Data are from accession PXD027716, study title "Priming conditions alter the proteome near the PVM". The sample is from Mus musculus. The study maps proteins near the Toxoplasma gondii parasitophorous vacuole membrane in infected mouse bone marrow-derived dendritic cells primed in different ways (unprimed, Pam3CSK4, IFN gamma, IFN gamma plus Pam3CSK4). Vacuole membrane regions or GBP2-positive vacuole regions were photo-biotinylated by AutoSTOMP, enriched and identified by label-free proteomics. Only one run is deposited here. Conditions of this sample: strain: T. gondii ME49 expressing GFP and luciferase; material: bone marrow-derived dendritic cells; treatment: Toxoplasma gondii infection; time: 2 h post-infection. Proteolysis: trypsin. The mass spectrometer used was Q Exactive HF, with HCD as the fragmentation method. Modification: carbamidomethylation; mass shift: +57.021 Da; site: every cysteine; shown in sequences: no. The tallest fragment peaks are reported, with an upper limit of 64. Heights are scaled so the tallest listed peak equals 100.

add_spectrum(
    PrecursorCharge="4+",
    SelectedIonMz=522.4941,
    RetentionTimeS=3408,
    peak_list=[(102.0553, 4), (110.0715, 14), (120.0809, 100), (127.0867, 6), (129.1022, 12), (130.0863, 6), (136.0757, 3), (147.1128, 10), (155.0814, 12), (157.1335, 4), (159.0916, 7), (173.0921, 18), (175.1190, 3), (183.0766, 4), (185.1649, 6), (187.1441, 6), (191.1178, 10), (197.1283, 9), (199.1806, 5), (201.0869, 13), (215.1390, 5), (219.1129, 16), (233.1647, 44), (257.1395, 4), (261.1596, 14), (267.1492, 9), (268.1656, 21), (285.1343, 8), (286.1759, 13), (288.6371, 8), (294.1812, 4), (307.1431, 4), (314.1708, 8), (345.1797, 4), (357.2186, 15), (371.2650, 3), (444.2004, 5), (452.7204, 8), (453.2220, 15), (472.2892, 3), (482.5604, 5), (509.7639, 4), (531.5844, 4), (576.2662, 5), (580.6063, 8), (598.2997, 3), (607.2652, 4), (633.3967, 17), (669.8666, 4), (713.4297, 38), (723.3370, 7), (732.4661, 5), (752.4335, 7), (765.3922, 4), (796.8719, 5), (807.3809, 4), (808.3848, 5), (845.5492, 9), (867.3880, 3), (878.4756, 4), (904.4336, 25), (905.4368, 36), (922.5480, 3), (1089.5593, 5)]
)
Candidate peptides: {"EAFFFHDTPKEEEWFK": "probable"}
Elemental formula: C101H131N21O28
Theoretical neutral mass: 2085.9472 Da
Error: +0.0 ppm
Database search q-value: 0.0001
Protein match: Type II inositol 1,4,5-trisphosphate 5-phosphatase (Inpp5b, Q8K337)
Protein positions: 389-404
Organism: Mus musculus
Residues the ladder does not order: E1-A2, H6-K10, E11-W14
Fragment annotation: 147.11 (y1), 294.18 (y2), 867.39 (y6), 723.34 (y11 2+), 482.56 (y11 3+), 796.87 (y12 2+), 531.58 (y12 3+), 580.61 (y13 3+), 201.09 (b2), 129.10 (y1-H2O), 130.09 (y1-NH3), 183.08 (b2-H2O), 102.06 (a1), 173.09 (a2), 110.07 (imm H), 120.08 (imm F), 159.09 (imm W)
Another precursor seems to contribute: FIITALPSIYHCK, charge 3, m/z 521.62; its peaks: 261.16 (b2), 307.14 (y2), 444.20 (y3), 607.27 (y4), 807.38 (y6), 904.43 (y7)